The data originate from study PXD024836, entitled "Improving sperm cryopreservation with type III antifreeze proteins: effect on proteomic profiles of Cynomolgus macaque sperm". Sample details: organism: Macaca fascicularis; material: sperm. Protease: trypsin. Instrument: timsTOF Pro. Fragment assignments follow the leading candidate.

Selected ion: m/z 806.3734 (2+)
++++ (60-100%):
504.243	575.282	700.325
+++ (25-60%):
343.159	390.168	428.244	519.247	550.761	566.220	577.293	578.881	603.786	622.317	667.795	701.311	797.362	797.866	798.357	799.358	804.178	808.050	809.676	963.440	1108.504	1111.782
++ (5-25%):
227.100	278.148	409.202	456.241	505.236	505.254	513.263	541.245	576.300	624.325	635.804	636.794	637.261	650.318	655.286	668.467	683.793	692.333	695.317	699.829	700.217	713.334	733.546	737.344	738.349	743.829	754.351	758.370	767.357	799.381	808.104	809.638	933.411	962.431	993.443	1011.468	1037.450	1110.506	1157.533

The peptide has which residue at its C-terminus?
K (lysine).

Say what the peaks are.
m/z 278.148: y2
m/z 343.159: b3
m/z 390.168: y3-NH3
m/z 428.244: a4
m/z 456.241: b4
m/z 504.243: y4
m/z 513.263: b5
m/z 519.247: b9++
m/z 541.245: y9-H2O++
m/z 575.282: y5
m/z 650.318: b6
m/z 667.795: b12++
m/z 695.317: y6-NH3
m/z 699.829: y12++
m/z 737.344: b7
m/z 797.362: p-H2O++
m/z 797.866: p-NH3++
m/z 962.431: y8
m/z 1108.504: b10

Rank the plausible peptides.
NVEIGHSYHAPEMK - confident

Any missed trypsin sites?
Count: 0.

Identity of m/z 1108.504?
The peak at m/z 1108.504 is b10: the first 10 residues (NVEIGHSYHA), charge 1+.